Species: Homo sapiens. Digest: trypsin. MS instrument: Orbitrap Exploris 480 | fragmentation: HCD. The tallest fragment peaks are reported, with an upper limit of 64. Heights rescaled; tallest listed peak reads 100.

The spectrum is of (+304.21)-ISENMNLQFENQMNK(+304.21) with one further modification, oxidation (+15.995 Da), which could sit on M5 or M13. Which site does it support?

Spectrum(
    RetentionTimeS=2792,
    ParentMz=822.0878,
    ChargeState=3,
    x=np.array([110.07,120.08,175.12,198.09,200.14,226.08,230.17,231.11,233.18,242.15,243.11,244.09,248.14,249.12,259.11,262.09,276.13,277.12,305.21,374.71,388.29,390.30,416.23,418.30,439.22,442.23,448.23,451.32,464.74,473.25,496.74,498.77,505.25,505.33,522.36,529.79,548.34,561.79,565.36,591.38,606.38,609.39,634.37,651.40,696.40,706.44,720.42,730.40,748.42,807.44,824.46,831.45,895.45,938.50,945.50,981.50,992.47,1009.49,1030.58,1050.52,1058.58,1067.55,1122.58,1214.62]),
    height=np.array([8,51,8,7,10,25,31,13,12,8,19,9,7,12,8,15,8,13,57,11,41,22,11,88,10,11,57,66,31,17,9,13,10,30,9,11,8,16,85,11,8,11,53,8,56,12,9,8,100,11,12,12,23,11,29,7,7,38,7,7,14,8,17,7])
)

M5 accounts for y3 at 696.40, b5 at 895.45 and b6 at 1009.49, which M13 cannot do. (+304.21)-ISENM(+15.99)NLQFENQMNK(+304.21), with M5 as the site.

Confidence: high, 99%
Marked peaks:
- 120.08: Imm-F
- 226.08: internal EN-H2O
- 242.15: internal LQ
- 243.11: internal NQ
- 244.09: internal EN
- 248.14: internal QF-CO
- 249.12: internal FE-CO
- 259.11: internal FE-H2O
- 262.09: internal NM(+15.99)
- 276.13: internal QF
- 277.12: internal FE
- 305.21: cleaved tag
- 390.30: a1
- 418.30: b1
- 451.32: y1
- 505.33: b2
- 548.34: y2-NH3
- 565.36: y2
- 606.38: a3
- 634.37: b3
- 696.40: y3
- 720.42: a4
- 730.40: b4-H2O
- 748.42: b4
- 807.44: y4-NH3
- 824.46: y4
- 831.45: b5-CH4SO
- 895.45: b5
- 938.50: y5
- 945.50: b6-CH4SO
- 981.50: a6
- 992.47: b6-NH3
- 1009.49: b6
- 1050.52: y6-NH3
- 1058.58: b7-CH4SO
- 1067.55: y6
- 1122.58: b7
- 1214.62: y7